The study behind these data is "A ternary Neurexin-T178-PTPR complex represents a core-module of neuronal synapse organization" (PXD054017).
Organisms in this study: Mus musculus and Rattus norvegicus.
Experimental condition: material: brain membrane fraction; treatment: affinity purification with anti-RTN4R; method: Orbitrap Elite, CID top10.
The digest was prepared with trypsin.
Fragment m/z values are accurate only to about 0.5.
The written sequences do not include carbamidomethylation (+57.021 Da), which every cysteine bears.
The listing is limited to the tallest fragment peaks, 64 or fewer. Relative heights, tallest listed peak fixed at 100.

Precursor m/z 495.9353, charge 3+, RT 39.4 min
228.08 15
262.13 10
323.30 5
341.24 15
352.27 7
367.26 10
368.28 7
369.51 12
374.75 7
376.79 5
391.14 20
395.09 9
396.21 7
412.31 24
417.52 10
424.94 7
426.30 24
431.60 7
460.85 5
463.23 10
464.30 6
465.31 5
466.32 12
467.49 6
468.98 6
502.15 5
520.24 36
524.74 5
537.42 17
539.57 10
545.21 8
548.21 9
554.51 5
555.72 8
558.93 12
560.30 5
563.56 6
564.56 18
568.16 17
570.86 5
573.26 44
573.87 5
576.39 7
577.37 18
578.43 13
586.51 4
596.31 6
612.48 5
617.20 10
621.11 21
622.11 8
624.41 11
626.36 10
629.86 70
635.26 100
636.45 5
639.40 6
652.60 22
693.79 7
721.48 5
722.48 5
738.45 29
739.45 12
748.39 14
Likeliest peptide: VKIPVSNLDEESR, almost certain
Mods: none
Calculated mass: 1484.7835 Da
Precursor error: +0.4 ppm
Backbone bonds with an ion: 11 of 12
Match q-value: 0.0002
Observed mass: 1484.784 Da
Stretches of unproven order: S12-R13
Fragment annotation: b(2) 228.08, y(2) 262.13, b(3) 341.24, y(6)++ 374.75, y(3) 391.14, b(8)++ 426.30, y(12)+++ 463.23, y(4) 520.24, y(9)++ 524.74, b(5) 537.42, b(10)++ 548.21, y(10)++ 573.26, b(6) 624.41, y(11)++ 629.86, y(5) 635.26, y(5) M+1 636.45, b(7) 738.45, b(7) M+1 739.45, y(6) 748.39